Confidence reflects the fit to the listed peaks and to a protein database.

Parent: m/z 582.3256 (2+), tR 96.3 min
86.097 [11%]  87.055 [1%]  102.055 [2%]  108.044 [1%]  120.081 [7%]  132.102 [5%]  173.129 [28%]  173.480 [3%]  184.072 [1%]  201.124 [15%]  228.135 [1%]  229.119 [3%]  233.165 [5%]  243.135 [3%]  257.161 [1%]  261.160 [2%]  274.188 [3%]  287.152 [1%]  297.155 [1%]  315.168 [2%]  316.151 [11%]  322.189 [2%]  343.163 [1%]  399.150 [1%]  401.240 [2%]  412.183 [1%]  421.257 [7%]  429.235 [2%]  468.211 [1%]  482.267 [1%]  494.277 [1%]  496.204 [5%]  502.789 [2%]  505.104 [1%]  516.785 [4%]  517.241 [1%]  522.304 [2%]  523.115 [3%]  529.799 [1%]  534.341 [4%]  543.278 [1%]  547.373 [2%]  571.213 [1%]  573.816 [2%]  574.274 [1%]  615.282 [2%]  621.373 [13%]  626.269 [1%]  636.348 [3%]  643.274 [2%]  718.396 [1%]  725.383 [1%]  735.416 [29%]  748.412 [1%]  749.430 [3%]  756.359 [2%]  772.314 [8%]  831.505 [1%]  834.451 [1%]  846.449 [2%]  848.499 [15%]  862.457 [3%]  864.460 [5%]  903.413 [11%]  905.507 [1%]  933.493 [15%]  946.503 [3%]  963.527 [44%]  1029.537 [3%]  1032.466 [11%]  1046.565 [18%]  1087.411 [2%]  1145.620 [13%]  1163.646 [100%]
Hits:
  SLDLNSIFRV (prob. 0.99)
Modified residues: none
Calculated mass: 1162.6346 Da
Intensity explained: 72%
Bonds covered: 8 of 9
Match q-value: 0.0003
Precursor neutral mass: 1162.637 Da
Residues the ladder does not order: S1-L2
Matched peaks:
86.097,Imm-L/I
87.055,Imm-N
120.081,Imm-F
173.129,a2
201.124,b2
228.135,int. LN
229.119,int. LD
233.165,int. IF-CO
257.161,y2-NH3
261.160,int. IF
274.188,y2
297.155,int. LNS-H2O
315.168,int. LNS
316.151,b3
343.163,int. DLN
401.240,a4
421.257,y3
429.235,b4
482.267,y8^2
529.799,y9-H2O^2
534.341,y4
543.278,b5
573.816,precursor-NH3^2
621.373,y5
718.396,y6-NH3
725.383,b7-H2O
735.416,y6
848.499,y7
946.503,y8-NH3
963.527,y8
1029.537,b9-NH3
1046.565,b9
1163.646,precursor

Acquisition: This sample is of Homo sapiens origin. Conditions of this sample: run type: fraction series; strain: SK-N-MC expressing HLA-A*02:01; material: cells; health: Ewing sarcoma; treatment: untreated; extract: HLA class I peptides (bb7.2 immunoprecipitation); fraction: 1. Digestion enzyme: none used. Recorded on Orbitrap Fusion.